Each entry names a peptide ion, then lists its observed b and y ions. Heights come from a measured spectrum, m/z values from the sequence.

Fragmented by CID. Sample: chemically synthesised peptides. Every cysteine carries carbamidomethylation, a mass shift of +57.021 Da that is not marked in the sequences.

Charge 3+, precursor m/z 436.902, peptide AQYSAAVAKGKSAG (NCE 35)
200.103 (7) [b(2)+]
363.166 (1) [b(3)+]
473.769 (6) [y(11)++]
474.251 (4) [b(10)++]
555.301 (100) [y(12)++]

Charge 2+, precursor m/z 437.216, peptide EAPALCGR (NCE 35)
175.119 (9) [y(1)+]
201.087 (3) [b(2)+]
232.140 (15) [y(2)+]
337.176 (100) [y(6)++]
372.695 (1) [y(7)++]
392.171 (36) [y(3)+]
482.261 (2) [b(5)+]
505.255 (9) [y(4)+]
576.292 (2) [y(5)+]
673.345 (10) [y(6)+]
744.382 (1) [y(7)+]

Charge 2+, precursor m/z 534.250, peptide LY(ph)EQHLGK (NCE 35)
204.134 (23) [y(2)+]
317.218 (35) [y(3)+]
356.193 (1) [y(6)++]
357.121 (80) [b(2)+]
376.144 (8) [b(5)++]
432.686 (10) [b(6)++]
454.277 (35) [y(4)+]
461.197 (9) [b(7)++]
477.708 (100) [y(7)++]
486.164 (29) [b(3)+]
582.336 (21) [y(5)+]
614.222 (19) [b(4)+]
711.378 (99) [y(6)+]
751.281 (35) [b(5)+]
864.365 (64) [b(6)+]
921.387 (28) [b(7)+]
954.408 (15) [y(7)+]

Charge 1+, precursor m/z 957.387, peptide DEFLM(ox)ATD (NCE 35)
392.145 (2) [b(3)+]
453.165 (11) [y(4)+]
505.229 (4) [b(4)+]
566.249 (7) [y(5)+]
652.265 (31) [b(5)+]
713.317 (14) [y(6)+]
723.302 (50) [b(6)+]
824.349 (100) [b(7)+]
842.360 (5) [y(7)+]

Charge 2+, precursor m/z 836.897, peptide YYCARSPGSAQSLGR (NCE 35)
327.134 (6) [b(2)+]
345.224 (4) [y(3)+]
388.206 (2) [y(8)++]
432.257 (8) [y(4)+]
478.208 (1) [b(8)++]
480.249 (1) [y(10)++]
487.165 (12) [b(3)+]
557.243 (3) [b(10)++]
558.202 (6) [b(4)+]
560.315 (4) [y(5)+]
593.818 (12) [y(12)++]
621.272 (2) [b(11)++]
631.352 (9) [y(6)+]
664.788 (3) [b(12)++]
673.833 (13) [y(13)++]
714.303 (38) [b(5)+]
718.384 (7) [y(7)+]
721.330 (4) [b(13)++]
749.841 (2) [b(14)++]
755.365 (4) [y(14)++]
775.406 (12) [y(8)+]
801.335 (31) [b(6)+]
872.458 (100) [y(9)+]
898.388 (2) [b(7)+]
955.409 (7) [b(8)+]
959.490 (73) [y(10)+]
1042.441 (8) [b(9)+]
1113.478 (13) [b(10)+]
1115.592 (2) [y(11)+]
1241.537 (12) [b(11)+]
1328.569 (5) [b(12)+]
1441.653 (7) [b(13)+]
1498.674 (15) [b(14)+]

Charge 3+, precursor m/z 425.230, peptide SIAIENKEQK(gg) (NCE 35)
201.123 (15) [b(2)+]
261.156 (3) [y(1)+]
272.160 (5) [b(3)+]
323.680 (4) [y(4)++]
380.701 (3) [y(5)++]
385.245 (3) [b(4)+]
389.214 (1) [y(2)+]
443.237 (2) [b(8)++]
445.222 (10) [y(6)++]
501.764 (11) [y(7)++]
507.267 (1) [b(9)++]
537.283 (100) [y(8)++]
646.352 (1) [y(4)+]
760.395 (1) [y(5)+]
889.437 (1) [y(6)+]

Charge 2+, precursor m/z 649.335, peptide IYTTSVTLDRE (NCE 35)
277.155 (24) [b(2)+]
304.162 (14) [y(2)+]
317.164 (1) [y(5)++]
378.202 (13) [b(3)+]
410.214 (3) [y(7)++]
419.188 (29) [y(3)+]
479.250 (7) [b(4)+]
511.262 (13) [y(9)++]
532.273 (29) [y(4)+]
566.282 (52) [b(5)+]
575.809 (86) [b(10)++]
592.793 (27) [y(10)++]
633.320 (96) [y(5)+]
665.350 (11) [b(6)+]
732.389 (44) [y(6)+]
766.398 (7) [b(7)+]
819.421 (38) [y(7)+]
879.482 (7) [b(8)+]
920.468 (35) [y(8)+]
994.509 (6) [b(9)+]
1021.516 (100) [y(9)+]
1150.610 (12) [b(10)+]
1184.579 (5) [y(10)+]

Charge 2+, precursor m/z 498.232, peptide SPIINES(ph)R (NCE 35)
175.119 (16) [y(1)+]
185.092 (24) [b(2)+]
293.105 (3) [y(4)++]
298.176 (91) [b(3)+]
342.117 (16) [y(2)+]
349.647 (3) [y(5)++]
406.189 (76) [y(6)++]
411.260 (97) [b(4)+]
454.716 (38) [y(7)++]
471.160 (27) [y(3)+]
525.303 (19) [b(5)+]
585.203 (100) [y(4)+]
654.346 (18) [b(6)+]
698.287 (85) [y(5)+]
811.371 (33) [y(6)+]
821.344 (6) [b(7)+]

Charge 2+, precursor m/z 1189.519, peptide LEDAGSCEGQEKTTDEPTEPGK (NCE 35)
429.198 (1) [b(4)+]
430.230 (1) [y(4)+]
531.277 (1) [y(5)+]
628.330 (35) [y(6)+]
730.349 (2) [y(13)++]
733.282 (2) [b(7)+]
757.373 (56) [y(7)+]
758.860 (13) [y(14)++]
862.325 (5) [b(8)+]
872.400 (9) [y(8)+]
875.857 (1) [b(16)++]
903.397 (7) [y(16)++]
919.346 (2) [b(9)+]
946.913 (8) [y(17)++]
973.447 (11) [y(9)+]
974.907 (5) [b(18)++]
975.423 (16) [y(18)++]
1010.942 (98) [y(19)++]
1039.429 (6) [b(19)++]
1047.405 (5) [b(10)+]
1068.455 (38) [y(20)++]
1074.495 (23) [y(10)+]
1116.466 (4) [b(21)++]
1132.977 (4) [y(21)++]
1176.447 (6) [b(11)+]
1202.590 (11) [y(11)+]
1304.542 (6) [b(12)+]
1331.633 (9) [y(12)+]
1405.590 (6) [b(13)+]
1459.691 (2) [y(13)+]
1506.638 (5) [b(14)+]
1516.713 (25) [y(14)+]
1621.665 (100) [b(15)+]
1645.755 (7) [y(15)+]
1750.707 (40) [b(16)+]
1805.786 (3) [y(16)+]
1948.808 (5) [b(18)+]
1949.839 (3) [y(18)+]

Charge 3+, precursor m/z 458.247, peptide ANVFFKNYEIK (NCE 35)
147.113 (3) [y(1)+]
186.087 (20) [b(2)+]
260.197 (14) [y(2)+]
276.655 (2) [y(4)++]
285.156 (11) [b(3)+]
389.239 (10) [y(3)+]
397.724 (38) [y(6)++]
411.219 (8) [b(7)++]
432.224 (9) [b(4)+]
471.258 (45) [y(7)++]
492.751 (3) [b(8)++]
544.792 (100) [y(8)++]
552.303 (35) [y(4)+]
557.272 (6) [b(9)++]
579.293 (9) [b(5)+]
594.327 (54) [y(9)++]
613.814 (3) [b(10)++]
651.348 (11) [y(10)++]
794.441 (3) [y(6)+]
821.430 (1) [b(7)+]
941.509 (2) [y(7)+]

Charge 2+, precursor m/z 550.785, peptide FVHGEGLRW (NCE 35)
205.097 (1) [y(1)+]
361.198 (2) [y(2)+]
384.203 (11) [b(3)+]
427.717 (100) [y(7)++]
441.224 (2) [b(4)+]
448.741 (8) [b(8)++]
477.251 (5) [y(8)++]
531.304 (7) [y(4)+]
570.267 (2) [b(5)+]
660.346 (4) [y(5)+]
717.368 (25) [y(6)+]
740.373 (1) [b(7)+]
854.427 (9) [y(7)+]
896.474 (2) [b(8)+]

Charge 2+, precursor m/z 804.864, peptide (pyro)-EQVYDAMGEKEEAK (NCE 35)
240.098 (13) [b(2)+]
339.166 (47) [b(3)+]
347.193 (6) [y(3)+]
461.221 (3) [y(8)++]
476.235 (13) [y(4)+]
496.740 (30) [y(9)++]
502.230 (18) [b(4)+]
554.253 (9) [y(10)++]
604.330 (31) [y(5)+]
617.257 (49) [b(5)+]
635.785 (29) [y(11)++]
685.319 (25) [y(12)++]
688.294 (47) [b(6)+]
733.373 (10) [y(6)+]
790.394 (81) [y(7)+]
819.334 (7) [b(7)+]
876.356 (6) [b(8)+]
921.435 (66) [y(8)+]
992.472 (100) [y(9)+]
1005.398 (3) [b(9)+]
1107.499 (56) [y(10)+]
1262.536 (13) [b(11)+]
1270.562 (22) [y(11)+]
1369.630 (2) [y(12)+]
1391.578 (37) [b(12)+]
1462.615 (7) [b(13)+]

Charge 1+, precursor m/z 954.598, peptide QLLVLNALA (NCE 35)
355.234 (3) [b(3)+]
454.302 (5) [b(4)+]
501.303 (5) [y(5)+]
567.386 (8) [b(5)+]
600.372 (4) [y(6)+]
681.429 (9) [b(6)+]
713.456 (4) [y(7)+]
752.466 (44) [b(7)+]
865.551 (100) [b(8)+]

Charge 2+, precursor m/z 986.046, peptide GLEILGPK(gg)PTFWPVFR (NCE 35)
300.155 (4) [b(3)+]
322.187 (3) [y(2)+]
413.239 (15) [b(4)+]
510.298 (7) [b(9)++]
518.309 (45) [y(4)+]
526.324 (13) [b(5)+]
583.345 (8) [b(6)+]
646.351 (6) [y(9)++]
680.398 (3) [b(7)+]
694.877 (73) [y(10)++]
704.388 (29) [y(5)+]
723.388 (43) [y(11)++]
779.930 (48) [y(12)++]
836.472 (24) [y(13)++]
851.456 (11) [y(6)+]
898.990 (2) [b(15)++]
900.993 (9) [y(14)++]
922.536 (30) [b(8)+]
952.504 (4) [y(7)+]
957.535 (6) [y(15)++]
1049.557 (94) [y(8)+]
1120.636 (3) [b(10)+]
1267.704 (12) [b(11)+]
1291.695 (3) [y(9)+]
1388.747 (49) [y(10)+]
1445.769 (100) [y(11)+]
1453.784 (22) [b(12)+]
1558.853 (15) [y(12)+]
1649.905 (2) [b(14)+]
1796.973 (3) [b(15)+]